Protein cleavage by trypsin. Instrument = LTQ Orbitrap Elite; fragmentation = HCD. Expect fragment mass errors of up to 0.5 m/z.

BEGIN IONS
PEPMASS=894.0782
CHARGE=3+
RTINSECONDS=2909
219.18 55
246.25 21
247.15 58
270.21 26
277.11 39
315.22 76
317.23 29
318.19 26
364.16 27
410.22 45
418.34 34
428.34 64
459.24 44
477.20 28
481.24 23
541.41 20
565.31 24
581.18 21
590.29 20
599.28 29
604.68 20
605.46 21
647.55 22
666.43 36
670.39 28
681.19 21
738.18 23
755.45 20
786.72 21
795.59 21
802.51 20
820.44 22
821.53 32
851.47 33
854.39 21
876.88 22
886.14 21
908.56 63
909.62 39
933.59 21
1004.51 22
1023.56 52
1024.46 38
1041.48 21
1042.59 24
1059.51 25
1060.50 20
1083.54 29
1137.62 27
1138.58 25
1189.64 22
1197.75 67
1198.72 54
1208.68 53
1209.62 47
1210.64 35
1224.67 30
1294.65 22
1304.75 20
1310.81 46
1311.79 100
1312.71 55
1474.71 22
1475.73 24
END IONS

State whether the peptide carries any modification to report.
Modifications to report: none.

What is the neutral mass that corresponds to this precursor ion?
The m/z less the proton mass (1.00728), all multiplied by 3, is 2679.213 Da.

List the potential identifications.
VFYAYAENTFYSSNDGGQTFTAVK
Match confidence: very strong, 99%
Close rivals: none close

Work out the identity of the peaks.
219.18 → a2
246.25 → y2
247.15 → b2
317.23 → y3
410.22 → b3
418.34 → y4
481.24 → b4
565.31 → y5
647.55 → y13-H2O^2
666.43 → y6
738.18 → y14^2
802.51 → y15-H2O^2
820.44 → b14-H2O^2
851.47 → y8
908.56 → y9
909.62 → y9 13C
1023.56 → y10
1024.46 → y10 13C
1041.48 → b9-H2O
1042.59 → b9-NH3
1059.51 → b9
1060.50 → b9 13C
1137.62 → y11
1189.64 → b10-NH3
1224.67 → y12
1294.65 → y13-NH3
1311.79 → y13
1312.71 → y13 13C
1474.71 → y14
1475.73 → y14 13C